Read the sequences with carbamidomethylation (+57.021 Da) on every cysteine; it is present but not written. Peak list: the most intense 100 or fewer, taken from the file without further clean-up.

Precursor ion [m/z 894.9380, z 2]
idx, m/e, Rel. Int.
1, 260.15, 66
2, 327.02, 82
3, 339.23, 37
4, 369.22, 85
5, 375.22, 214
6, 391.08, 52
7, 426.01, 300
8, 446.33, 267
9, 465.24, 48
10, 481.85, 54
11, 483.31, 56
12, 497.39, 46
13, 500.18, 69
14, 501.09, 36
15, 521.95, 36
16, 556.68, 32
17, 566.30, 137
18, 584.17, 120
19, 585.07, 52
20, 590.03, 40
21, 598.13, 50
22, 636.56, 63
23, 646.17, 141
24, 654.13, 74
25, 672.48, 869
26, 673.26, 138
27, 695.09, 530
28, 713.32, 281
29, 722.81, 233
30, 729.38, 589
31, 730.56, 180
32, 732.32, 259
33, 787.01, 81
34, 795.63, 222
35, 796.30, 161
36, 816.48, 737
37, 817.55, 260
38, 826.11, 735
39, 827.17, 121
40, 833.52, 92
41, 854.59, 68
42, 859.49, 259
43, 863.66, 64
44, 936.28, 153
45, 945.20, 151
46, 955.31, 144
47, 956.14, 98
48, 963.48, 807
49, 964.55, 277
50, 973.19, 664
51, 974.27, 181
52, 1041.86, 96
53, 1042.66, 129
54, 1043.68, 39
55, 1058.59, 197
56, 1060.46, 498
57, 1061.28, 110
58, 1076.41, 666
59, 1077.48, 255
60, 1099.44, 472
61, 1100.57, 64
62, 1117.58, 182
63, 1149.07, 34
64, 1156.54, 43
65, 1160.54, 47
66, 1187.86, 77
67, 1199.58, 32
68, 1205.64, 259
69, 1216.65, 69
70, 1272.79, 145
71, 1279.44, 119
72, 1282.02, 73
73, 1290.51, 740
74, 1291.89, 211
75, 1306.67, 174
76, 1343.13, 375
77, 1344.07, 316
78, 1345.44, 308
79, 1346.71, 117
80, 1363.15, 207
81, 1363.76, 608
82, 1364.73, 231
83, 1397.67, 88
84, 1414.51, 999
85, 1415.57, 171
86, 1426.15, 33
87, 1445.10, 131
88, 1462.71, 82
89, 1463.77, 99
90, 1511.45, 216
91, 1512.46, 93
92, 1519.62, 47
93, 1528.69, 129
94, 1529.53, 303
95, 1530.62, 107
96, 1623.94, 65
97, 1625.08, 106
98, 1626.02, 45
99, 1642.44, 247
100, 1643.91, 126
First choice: [+27.9949]-GIQVGTEIM[+15.9949]SGPEADIK (0.90)
Modifications: formylation on the N-terminus and oxidation on M9
Theoretical neutral mass: 1787.8611 Da
Mass error: +0.2 ppm
Matched intensity: 54%
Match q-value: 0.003
Protein match: Large ribosomal subunit protein uL2 (rplB, P42919)
Residues: 109-125
Precursor neutral mass: 1787.861 Da
Order not shown by the fragments: G1-Q3, P12-E13, I16-K17
Peak labels: y2 +IK (260.15) | y3 +D (375.22) | y4 +A (446.33) | y6 +PE (672.48) | y7 +G (729.38) | y8 +S (816.48) | y9 +M[+15.9949] (963.48) | y10 +I (1076.41) | y11 +E (1205.64) | y12 +T (1306.67) | y13 +G (1363.76) | y14 +V (1462.71) | b3 +[+27.9949]-GIQ (327.02) | b4 +V (426.01) | b5 +G (483.31) | b6 +T (584.17) | b7 +E (713.32) | b10 +IM[+15.9949]S (1060.46) | b11 +G (1117.58) | b14 +PEA (1414.51) | b15 +D (1529.53) | y10-H2O (1058.59) | b5-H2O (465.24) | b6-H2O (566.30) | b9-H2O (955.31) | b11-H2O (1099.44) | b14-NH3 (1397.67) | b6 13C (585.07) | y7 13C (730.56) | y8 13C (817.55) | b9-H2O 13C (956.14) | y9 13C (964.55) | b10 13C (1061.28) | y10 13C (1077.48) | y13 13C (1364.73) | b14 13C (1415.57) | b15 13C (1530.62)

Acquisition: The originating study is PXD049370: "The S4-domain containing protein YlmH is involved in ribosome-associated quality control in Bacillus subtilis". The sample analysed here came from Bacillus subtilis subsp. subtilis str. 168. The sample: strain: 168; material: cells; medium: LB; extract: anti-FLAG affinity pull-down, in-gel tryptic digest. Protease for the digest: trypsin. Spectra from Q Exactive Plus. Fragment m/z values are accurate only to about 0.5.